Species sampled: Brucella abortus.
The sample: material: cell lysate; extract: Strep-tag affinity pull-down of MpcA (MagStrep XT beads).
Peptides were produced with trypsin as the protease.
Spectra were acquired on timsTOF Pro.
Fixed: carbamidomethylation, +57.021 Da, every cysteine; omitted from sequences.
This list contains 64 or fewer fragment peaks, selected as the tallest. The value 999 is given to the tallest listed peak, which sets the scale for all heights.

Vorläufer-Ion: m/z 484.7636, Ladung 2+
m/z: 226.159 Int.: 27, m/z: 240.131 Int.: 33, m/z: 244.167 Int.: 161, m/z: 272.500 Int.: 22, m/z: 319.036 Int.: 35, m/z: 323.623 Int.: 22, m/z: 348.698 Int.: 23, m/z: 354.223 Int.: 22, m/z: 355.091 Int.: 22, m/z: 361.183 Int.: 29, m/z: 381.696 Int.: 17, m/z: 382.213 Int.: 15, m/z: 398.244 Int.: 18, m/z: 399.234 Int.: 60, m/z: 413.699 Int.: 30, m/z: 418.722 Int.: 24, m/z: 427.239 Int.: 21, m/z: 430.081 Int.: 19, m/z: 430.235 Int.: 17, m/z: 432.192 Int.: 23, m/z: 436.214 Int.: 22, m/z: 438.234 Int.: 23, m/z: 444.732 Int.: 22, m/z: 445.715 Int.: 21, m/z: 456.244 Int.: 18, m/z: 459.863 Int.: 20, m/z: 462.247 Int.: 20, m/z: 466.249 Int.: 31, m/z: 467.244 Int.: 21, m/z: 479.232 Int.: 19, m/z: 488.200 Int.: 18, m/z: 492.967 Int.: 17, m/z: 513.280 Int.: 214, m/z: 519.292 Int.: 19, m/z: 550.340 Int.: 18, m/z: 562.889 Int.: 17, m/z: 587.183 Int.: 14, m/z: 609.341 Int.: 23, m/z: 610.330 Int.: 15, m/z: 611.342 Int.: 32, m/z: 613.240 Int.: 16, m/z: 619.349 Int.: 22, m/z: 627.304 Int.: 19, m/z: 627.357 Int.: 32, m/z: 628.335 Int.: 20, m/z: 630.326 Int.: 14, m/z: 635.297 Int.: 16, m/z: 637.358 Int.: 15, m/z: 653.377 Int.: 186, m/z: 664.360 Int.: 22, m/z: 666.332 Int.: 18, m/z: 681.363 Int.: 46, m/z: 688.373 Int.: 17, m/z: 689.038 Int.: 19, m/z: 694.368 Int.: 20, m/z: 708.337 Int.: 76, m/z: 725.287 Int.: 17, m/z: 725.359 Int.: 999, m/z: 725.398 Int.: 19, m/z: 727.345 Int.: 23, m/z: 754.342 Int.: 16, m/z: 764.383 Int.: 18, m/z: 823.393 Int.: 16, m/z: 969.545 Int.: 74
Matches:
1) REINPDPK [very strong]
Protein match: Small ribosomal subunit protein uS7 (rpsG, Q57CQ4)
Location: 10-17
Precursor neutral mass: 967.513 Da
Residues the ladder does not order: R1-I3, P7-K8
Peak labels: b6 (725.36) | b4 (513.28) | y2 (244.17) | b6-NH3 (708.34) | b3 (399.23) | y4-H2O (438.23) | y4 (456.24) | y6-NH3 (666.33) | b5 (610.33) | b3-NH3 (382.21)